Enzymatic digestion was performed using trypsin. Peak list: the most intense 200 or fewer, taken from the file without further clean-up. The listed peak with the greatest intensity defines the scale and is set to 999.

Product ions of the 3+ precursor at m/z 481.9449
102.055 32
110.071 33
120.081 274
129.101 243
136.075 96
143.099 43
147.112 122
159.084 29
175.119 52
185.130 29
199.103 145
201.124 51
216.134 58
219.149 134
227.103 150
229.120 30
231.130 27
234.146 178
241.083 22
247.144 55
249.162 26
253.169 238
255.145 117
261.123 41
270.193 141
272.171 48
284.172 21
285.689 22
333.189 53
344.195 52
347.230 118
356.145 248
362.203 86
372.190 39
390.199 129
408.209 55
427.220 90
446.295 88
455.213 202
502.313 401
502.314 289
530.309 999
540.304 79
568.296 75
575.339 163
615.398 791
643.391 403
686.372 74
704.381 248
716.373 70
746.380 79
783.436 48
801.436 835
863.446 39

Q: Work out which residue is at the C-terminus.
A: Lysine (K)

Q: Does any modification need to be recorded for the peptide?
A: The answer is no.

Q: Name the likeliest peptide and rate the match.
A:
#1 LRPYIPEEVLSK | very high, 99%

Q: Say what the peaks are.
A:
102.055,immonium E
129.101,y(1)-H2O
136.075,immonium Y
147.112,y(1)
175.119,b(3)-H2O++
201.124,LS internal
216.134,y(2)-H2O
227.103,PE internal
229.120,EV internal
234.146,y(2)
253.169,b(2)-NH3
261.123,PY internal
270.193,b(2)
347.230,y(3)
356.145,PEE internal
446.295,y(4)
455.213,PEEV internal
502.313,a(4)
530.309,b(4)
540.304,b(9)-H2O++
568.296,PEEVL internal
575.339,y(5)
615.398,a(5)
643.391,b(5)
686.372,y(6)-H2O
704.381,y(6)
801.436,y(7)